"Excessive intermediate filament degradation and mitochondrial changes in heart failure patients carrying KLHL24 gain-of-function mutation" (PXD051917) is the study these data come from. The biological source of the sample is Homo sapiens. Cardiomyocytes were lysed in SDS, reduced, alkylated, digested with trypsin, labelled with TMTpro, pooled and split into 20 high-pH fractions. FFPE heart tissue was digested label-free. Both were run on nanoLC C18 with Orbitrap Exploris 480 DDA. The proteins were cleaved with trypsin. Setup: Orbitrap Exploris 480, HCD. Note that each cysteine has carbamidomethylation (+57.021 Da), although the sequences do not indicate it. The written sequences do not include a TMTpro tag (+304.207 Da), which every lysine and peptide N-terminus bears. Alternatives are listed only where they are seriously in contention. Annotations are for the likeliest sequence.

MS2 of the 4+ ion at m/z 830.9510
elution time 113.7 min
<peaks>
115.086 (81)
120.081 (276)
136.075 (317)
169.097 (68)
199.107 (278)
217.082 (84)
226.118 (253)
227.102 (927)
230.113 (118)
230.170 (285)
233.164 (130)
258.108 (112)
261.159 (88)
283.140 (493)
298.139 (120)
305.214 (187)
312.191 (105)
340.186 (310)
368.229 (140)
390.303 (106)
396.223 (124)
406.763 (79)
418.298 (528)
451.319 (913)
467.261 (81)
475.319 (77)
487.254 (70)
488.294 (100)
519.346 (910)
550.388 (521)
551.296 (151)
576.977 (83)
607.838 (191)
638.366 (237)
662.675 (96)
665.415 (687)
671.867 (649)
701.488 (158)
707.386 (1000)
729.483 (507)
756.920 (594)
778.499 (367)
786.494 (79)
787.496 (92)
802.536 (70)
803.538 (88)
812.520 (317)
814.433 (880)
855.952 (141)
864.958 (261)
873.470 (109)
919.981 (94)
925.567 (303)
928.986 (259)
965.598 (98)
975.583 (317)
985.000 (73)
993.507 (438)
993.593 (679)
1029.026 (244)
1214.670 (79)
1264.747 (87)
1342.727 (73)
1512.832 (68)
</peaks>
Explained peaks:
y_1 +K: 451.319
y_2 +V: 550.388
y_3 +D: 665.415
y_4 +L: 778.499
y_5 +F: 925.567
y_8 +PEI: 1264.747
b_7++: 551.296
b_8 +I: 1214.670
b_8++: 607.838
b_9 +Q: 1342.727
b_9++: 671.867
b_10++ +A: 707.386
b_11 +V: 1512.832
b_11++: 756.920
b_12++ +D: 814.433
b_13++ +T: 864.958
b_14++ +Q: 928.986
b_15++ +E: 993.507
b_16++ +A: 1029.026
b_13-H2O++: 855.952
b_14-H2O++: 919.981
b_15-NH3++: 985.000
int. AP: 169.097
int. PT: 199.107
int. DT: 217.082
int. PE: 227.102
int. TQ: 230.113
int. IF-CO: 233.164
int. QE: 258.108
int. IF: 261.159
int. EAP: 298.139
int. PEI: 340.186
int. PEIF: 487.254
Imm-F: 120.081
whole tag: 305.214
Leading candidate: PSRPTEEIQAVDTQEAPEIFLDVK (high)
PTMs: only the fixed ones
Formula: C135[13C]14H240N32[15N]4O48
Calculated mass: 3319.7797 Da
Precursor mass error: -1.4 ppm
Cleavages seen: 15 of 23
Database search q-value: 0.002
Protein match: Titin (TTN, Q8WZ42)
Taxon: Homo sapiens
Neutral mass: 3319.775 Da
Order not fixed by the main ion series: P1-E7, P17-I19